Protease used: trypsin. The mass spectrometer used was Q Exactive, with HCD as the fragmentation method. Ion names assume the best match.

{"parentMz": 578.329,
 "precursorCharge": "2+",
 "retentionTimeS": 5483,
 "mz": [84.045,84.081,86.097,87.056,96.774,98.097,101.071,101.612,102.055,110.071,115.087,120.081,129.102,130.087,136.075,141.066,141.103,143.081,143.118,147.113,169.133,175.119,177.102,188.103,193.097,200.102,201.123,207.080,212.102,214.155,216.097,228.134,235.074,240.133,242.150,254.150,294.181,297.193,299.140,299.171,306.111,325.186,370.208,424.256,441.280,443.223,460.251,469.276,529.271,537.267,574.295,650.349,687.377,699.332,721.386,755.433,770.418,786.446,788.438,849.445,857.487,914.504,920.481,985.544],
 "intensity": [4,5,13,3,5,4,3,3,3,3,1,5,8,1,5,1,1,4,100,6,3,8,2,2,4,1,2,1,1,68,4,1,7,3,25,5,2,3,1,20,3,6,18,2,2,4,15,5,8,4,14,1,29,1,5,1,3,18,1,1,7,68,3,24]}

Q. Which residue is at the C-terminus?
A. Arginine (R).

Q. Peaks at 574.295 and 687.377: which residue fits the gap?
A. The gap comes to 113.082. The residue that fits is leucine or isoleucine (L/I), residue mass 113.084.

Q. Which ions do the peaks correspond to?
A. 86.097 = Imm-L/I; 87.056 = Imm-N; 143.118 = a1; 175.119 = y1; 200.102 = internal-AGA; 212.102 = internal-NP; 214.155 = a2; 228.134 = internal-LN; 242.150 = b2; 299.171 = b3; 325.186 = internal-LNP; 370.208 = b4; 424.256 = internal-VLNP; 441.280 = a5; 443.223 = y4-17; 460.251 = y4; 469.276 = b5; 574.295 = y5; 687.377 = y6; 786.446 = y7; 857.487 = y8; 914.504 = y9; 985.544 = y10

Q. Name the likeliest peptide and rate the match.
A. (cam)-LAGAVLNPSTR
Confidence in the match: highly likely, 85%
Runners-up: something else [less likely, 15%]

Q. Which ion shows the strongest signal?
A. The identity of the m/z 143.118 peak is a1: the first residue (L), charge 1+, minus CO.

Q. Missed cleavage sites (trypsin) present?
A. Zero missed sites.

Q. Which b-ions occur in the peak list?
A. b2, b3, b4 and b5.